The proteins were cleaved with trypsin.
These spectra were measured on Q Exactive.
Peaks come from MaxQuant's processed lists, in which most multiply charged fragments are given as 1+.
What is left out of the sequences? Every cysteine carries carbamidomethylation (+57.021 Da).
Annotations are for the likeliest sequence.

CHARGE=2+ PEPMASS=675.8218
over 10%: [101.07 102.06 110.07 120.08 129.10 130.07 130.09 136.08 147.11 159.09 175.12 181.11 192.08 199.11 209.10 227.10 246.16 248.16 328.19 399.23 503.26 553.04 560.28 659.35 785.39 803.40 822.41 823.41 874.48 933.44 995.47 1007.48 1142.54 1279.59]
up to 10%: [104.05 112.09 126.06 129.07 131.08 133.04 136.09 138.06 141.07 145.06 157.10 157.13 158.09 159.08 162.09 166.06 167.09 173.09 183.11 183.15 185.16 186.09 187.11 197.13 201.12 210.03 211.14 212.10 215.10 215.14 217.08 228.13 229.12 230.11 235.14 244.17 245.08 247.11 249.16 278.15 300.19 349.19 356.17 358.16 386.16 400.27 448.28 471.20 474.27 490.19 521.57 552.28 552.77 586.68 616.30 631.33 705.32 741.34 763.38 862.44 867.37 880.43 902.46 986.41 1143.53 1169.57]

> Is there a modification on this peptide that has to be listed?
None to report.

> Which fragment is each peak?
y1 +K 147.11
y2 +T 248.16
y4 +TV 448.28
y9 995.47
y10 +F 1142.54
y11 +H 1279.59
b2 +AH 209.10
b3 +F 356.17
b4 +D 471.20
y1-H2O 129.10
y1-NH3 130.09
y8-H2O 862.44
b9-H2O 986.41
a2 181.11
Imm-E 102.06
Imm-M 104.05
Imm-H 110.07
Imm-F 120.08

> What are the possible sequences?
AHFDAETMTVTK (confidence 99%)

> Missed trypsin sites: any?
No, none.